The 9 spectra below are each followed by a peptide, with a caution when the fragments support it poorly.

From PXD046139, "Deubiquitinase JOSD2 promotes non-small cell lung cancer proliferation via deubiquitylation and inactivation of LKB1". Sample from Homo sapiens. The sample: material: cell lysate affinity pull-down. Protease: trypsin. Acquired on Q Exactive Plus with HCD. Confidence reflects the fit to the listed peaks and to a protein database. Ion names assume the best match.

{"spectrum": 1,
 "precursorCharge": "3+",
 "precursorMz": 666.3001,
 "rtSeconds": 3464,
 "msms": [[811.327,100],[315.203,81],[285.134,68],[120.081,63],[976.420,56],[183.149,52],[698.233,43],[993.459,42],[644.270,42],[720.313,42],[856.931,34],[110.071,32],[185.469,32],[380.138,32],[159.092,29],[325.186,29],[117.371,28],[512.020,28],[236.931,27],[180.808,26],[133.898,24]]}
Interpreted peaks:
811.33,b7
120.08,immonium F
976.42,y8
698.23,b6
644.27,y5
110.07,immonium H
380.14,b3
325.19,int PIN
Candidates:
* C[Pyro-carbamidomethyl]VHGTC[Carbamidomethyl]LPINAFSYSC[Carbamidomethyl]K [40%]
* none of these [60%]
Observed mass: 1995.878 Da

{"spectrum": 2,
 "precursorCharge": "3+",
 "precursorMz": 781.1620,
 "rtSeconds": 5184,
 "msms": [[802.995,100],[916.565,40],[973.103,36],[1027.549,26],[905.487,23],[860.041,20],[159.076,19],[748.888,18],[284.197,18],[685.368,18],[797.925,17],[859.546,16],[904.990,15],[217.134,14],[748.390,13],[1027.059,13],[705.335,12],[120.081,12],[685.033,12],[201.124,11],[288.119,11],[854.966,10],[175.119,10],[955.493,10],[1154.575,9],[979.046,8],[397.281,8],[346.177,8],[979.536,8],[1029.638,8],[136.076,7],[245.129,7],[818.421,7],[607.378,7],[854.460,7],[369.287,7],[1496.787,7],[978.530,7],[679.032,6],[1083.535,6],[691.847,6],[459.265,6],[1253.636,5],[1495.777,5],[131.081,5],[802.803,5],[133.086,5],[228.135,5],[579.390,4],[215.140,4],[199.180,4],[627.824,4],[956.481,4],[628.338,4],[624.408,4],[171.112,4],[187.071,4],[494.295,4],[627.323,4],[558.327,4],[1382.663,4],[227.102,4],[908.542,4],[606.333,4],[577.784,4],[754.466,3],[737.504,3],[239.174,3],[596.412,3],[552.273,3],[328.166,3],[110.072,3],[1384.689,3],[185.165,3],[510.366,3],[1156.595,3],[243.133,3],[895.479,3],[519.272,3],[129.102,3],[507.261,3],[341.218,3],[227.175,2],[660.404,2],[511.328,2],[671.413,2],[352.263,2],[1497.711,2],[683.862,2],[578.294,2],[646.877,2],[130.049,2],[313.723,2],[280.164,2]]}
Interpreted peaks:
803.00,y15++
916.57,y17++
973.10,y18++
860.04,y16++ isotope
284.20,b3
859.55,y16++
175.12,y1
397.28,b4
1029.64,y19++
607.38,b6-NH3
369.29,a4
624.41,b6
171.11,b2
754.47,y14++
596.41,a6
510.37,b5
341.22,int ILN
Candidates:
* LGLILNLPSPVSLGLLSLPLRR [90%]
Bond coverage: 8 of 21
Observed mass: 2340.464 Da

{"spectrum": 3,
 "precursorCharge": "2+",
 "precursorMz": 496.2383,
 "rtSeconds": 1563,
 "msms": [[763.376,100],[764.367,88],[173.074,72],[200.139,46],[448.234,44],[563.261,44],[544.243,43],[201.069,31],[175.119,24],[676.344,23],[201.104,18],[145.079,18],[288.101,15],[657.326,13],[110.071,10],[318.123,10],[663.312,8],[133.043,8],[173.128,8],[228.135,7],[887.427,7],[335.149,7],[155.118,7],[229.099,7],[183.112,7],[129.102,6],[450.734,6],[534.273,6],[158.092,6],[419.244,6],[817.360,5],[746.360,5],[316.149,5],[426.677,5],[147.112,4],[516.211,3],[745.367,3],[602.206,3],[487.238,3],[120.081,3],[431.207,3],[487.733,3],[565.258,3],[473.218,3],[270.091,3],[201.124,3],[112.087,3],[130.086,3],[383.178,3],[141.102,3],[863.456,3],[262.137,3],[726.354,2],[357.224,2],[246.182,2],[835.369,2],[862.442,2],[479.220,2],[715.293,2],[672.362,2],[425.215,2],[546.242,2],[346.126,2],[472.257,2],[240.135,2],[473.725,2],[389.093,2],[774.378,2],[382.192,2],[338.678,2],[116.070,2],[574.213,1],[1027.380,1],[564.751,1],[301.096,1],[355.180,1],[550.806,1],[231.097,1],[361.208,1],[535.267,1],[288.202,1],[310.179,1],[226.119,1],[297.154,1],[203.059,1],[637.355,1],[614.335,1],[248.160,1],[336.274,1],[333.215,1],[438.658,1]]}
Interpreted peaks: no ion series assigned
Candidates: unknown
Observed mass: 990.462 Da

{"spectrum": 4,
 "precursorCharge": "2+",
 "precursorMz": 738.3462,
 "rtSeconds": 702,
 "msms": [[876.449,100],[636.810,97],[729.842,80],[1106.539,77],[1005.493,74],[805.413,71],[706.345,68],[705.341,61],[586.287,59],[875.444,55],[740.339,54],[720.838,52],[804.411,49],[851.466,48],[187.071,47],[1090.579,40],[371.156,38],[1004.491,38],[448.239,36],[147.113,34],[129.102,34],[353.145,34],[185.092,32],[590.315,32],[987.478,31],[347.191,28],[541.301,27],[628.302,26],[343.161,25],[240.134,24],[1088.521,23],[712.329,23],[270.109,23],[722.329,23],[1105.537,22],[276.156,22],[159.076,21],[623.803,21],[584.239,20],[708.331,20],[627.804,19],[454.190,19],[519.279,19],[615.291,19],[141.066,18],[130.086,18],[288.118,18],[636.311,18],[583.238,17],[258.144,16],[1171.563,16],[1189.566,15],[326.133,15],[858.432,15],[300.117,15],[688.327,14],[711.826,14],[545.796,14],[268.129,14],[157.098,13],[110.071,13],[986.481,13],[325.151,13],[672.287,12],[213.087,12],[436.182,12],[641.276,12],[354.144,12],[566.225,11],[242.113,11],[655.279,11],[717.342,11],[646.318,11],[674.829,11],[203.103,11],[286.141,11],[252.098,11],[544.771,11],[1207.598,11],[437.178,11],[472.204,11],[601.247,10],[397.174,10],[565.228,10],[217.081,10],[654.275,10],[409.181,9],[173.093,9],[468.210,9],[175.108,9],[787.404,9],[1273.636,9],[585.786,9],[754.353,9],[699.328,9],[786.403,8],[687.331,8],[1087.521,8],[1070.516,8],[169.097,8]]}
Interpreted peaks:
729.84,prec-NH3++
705.34,y7
875.44,y9
804.41,y8
187.07,b2
371.16,b4
1004.49,y10
448.24,y4
147.11,y1
129.10,y1-H2O
353.15,b4-H2O
185.09,int TT[Dehydrated]
590.32,y6
347.19,y3
343.16,a4
1088.52,y11-NH3
270.11,b3-H2O
1105.54,y11
276.16,y2
159.08,a2
454.19,b5-H2O
519.28,y5
130.09,y1-NH3
288.12,b3
636.31,y13-H2O++
583.24,b6-H2O
258.14,y2-H2O
268.13,int TT[Dehydrated]T-H2O
157.10,int TT[Dehydrated]-CO
986.48,y10-H2O
672.29,b7
286.14,int TT[Dehydrated]T
472.20,b5
601.25,b6
654.28,b7-H2O
173.09,int AT
585.79,y12-H2O++
786.40,y8-H2O
687.33,y7-H2O
1087.52,y11-H2O
Candidates:
* GETT[Dehydrated]TEAVDAATAEK [50%]
* GET[Dehydrated]TTEAVDAATAEK [35%]
Observed mass: 1474.678 Da

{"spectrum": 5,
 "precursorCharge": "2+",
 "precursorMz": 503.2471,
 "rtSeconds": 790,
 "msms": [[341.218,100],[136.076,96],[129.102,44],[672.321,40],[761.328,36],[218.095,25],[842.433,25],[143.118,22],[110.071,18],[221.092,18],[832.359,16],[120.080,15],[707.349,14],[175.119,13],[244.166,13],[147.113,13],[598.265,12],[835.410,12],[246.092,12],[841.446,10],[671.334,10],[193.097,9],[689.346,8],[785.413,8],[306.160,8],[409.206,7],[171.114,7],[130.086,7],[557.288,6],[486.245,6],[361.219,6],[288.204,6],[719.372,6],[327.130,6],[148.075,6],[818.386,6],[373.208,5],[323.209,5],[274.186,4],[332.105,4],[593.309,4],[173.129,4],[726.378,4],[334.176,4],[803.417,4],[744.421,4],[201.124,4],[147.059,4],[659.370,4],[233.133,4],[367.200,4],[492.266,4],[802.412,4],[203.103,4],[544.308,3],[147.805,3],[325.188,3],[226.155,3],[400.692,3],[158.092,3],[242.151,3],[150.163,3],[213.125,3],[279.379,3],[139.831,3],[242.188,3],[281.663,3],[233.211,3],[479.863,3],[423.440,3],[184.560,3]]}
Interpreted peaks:
341.22,y3
136.08,immonium Y
129.10,y1-H2O
672.32,y6
842.43,y8
143.12,int GI-CO
221.09,b2
244.17,y2
147.11,y1
193.10,a2
171.11,int GI
130.09,y1-NH3
557.29,y5
323.21,y3-H2O
334.18,b3
226.16,y2-H2O
Candidates:
* YGIN[Deamidated]TDPPK [99%]
Bond coverage: 7 of 8
Observed mass: 1004.480 Da

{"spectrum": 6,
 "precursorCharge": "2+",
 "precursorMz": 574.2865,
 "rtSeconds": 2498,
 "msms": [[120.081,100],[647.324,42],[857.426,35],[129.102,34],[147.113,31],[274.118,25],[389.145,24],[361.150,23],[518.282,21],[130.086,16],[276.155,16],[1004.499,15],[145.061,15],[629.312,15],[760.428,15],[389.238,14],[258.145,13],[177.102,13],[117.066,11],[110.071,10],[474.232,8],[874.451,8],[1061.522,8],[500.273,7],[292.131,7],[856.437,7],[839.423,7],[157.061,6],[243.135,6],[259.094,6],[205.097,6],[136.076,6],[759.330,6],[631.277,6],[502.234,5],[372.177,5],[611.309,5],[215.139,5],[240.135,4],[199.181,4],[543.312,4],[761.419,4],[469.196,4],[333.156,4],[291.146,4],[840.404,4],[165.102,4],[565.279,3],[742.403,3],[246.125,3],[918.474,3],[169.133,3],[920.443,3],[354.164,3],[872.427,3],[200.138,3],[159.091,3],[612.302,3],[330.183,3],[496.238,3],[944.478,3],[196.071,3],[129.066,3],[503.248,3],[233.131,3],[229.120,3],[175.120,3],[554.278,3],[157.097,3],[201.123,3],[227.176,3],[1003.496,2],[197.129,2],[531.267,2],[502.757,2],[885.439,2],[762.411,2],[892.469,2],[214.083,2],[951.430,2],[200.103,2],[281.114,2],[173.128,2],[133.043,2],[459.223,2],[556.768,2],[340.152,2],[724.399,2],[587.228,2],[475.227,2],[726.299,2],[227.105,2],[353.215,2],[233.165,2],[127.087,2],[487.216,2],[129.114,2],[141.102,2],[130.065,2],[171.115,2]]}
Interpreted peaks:
120.08,immonium F
129.10,y1-H2O
147.11,y1
274.12,b3-H2O
389.15,b4-NH3
518.28,y4
130.09,y1-NH3
276.16,y2
145.06,b2
629.31,y5
389.24,y3
258.15,y2-H2O
177.10,int GF-CO
117.07,a2
500.27,y4-H2O
292.13,b3
856.44,y7
839.42,y7-NH3
243.14,int EL
205.10,int GF
759.33,b7
502.23,b5-NH3
372.18,int ELE
611.31,y5-H2O
215.14,int EL-CO
565.28,prec-H2O++
742.40,y6
354.16,int LE[Dehydrated]E
872.43,b8
1003.50,y8
724.40,y6-H2O
Candidates:
* SGFNLE[Dehydrated]ELEK [75%]
* SGFNLEE[Dehydrated]LEK [10%]
Observed mass: 1146.558 Da

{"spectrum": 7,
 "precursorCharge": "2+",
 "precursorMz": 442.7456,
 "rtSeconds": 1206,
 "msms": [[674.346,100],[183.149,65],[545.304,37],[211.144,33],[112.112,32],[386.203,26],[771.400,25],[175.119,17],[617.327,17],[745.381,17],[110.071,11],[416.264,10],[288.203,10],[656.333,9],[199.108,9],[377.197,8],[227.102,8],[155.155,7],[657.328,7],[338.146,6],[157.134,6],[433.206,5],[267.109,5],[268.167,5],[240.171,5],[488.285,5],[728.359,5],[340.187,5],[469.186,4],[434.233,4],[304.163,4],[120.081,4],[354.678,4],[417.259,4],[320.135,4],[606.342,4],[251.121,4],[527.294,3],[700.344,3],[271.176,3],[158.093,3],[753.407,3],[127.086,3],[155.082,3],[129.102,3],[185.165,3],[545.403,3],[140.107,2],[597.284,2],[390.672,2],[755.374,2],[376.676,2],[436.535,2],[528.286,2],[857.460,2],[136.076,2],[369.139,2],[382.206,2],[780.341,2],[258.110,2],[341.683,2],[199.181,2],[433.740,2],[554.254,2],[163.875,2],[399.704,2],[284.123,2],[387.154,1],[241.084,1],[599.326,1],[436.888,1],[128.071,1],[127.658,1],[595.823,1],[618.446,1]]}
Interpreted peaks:
674.35,y5
183.15,a2
545.30,y4
211.14,b2
112.11,a1
175.12,y1
745.38,y6
416.26,y3
288.20,y2
656.33,y5-H2O
728.36,y6-NH3
340.19,b3
434.23,prec-NH3++
527.29,y4-H2O
271.18,y2-NH3
158.09,y1-NH3
140.11,b1
597.28,b5
369.14,int EEQ-H2O
258.11,int EQ
433.74,prec-H2O++
387.15,int EEQ
Candidates:
* [Delta:H(2)C(2)]-LAEEQLR [80%]
* none of these [20%]
Observed mass: 883.477 Da

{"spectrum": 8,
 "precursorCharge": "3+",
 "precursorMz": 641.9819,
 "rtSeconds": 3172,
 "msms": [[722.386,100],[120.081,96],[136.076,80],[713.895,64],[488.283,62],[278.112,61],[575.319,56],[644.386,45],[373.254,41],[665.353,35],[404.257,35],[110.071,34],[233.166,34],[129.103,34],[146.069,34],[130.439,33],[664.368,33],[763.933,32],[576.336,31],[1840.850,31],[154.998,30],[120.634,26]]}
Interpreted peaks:
722.39,y6
120.08,immonium F
136.08,immonium Y
488.28,y4
278.11,b2
575.32,y5
373.25,y3
Candidates:
* YNVYGYTGQGVFSN[Deamidated]VVR [90%]
Bond coverage: 5 of 16
Observed mass: 1922.924 Da

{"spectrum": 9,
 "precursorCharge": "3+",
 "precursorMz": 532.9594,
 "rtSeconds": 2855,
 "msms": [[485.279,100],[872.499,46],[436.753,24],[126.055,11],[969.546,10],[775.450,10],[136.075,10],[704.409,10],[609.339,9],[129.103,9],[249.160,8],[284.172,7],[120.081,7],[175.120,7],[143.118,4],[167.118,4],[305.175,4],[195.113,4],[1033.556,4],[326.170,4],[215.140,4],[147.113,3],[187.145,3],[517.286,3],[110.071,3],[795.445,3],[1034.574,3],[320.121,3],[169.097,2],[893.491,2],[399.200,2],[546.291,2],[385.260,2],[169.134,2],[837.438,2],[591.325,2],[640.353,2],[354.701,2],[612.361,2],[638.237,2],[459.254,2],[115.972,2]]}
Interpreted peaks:
136.08,immonium Y
609.34,y5
129.10,y1-H2O
249.16,a2
284.17,y2
305.18,y5++
1033.56,y9
147.11,y1
517.29,y9++
110.07,immonium H
399.20,y3
546.29,b5-H2O
837.44,y7
354.70,y6++
Candidates:
* IYSSLPVEVPLN[Deamidated]HK [90%]
Bond coverage: 7 of 13
Observed mass: 1595.856 Da